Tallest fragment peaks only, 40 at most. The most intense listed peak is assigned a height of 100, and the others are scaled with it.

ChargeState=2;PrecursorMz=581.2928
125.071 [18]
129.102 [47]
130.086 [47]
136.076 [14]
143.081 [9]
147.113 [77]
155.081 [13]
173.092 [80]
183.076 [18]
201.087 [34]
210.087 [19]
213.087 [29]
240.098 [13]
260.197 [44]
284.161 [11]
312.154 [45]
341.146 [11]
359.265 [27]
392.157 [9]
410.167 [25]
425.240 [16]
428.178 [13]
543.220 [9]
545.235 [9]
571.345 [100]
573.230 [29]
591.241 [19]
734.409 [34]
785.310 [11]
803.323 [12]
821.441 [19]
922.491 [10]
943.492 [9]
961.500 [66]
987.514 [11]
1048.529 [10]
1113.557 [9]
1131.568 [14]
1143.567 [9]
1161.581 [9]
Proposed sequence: QPDM(ox)SLN(deam)VIK [about even]
Measured neutral mass: 1160.571 Da
Assignments: y1 147.113 | y1-NH3 130.086 | y1-H2O 129.102 | y2 260.197 | y3 359.265 | y7 821.441 | b7 803.323 | b7-H2O 785.310 | b3 341.146 | precursor 1161.581

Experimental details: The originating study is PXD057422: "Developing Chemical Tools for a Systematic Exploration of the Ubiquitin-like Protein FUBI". This sample is of Homo sapiens origin. Recorded for this sample: strain: HEK293T; material: cell lysate pulldown; extract: neutravidin affinity pulldown. Protein digestion was performed with trypsin. MS instrument: Orbitrap Exploris 480. These are deconvoluted peaks, so an ion of higher charge, the precursor included, can appear at its 1+ m/z.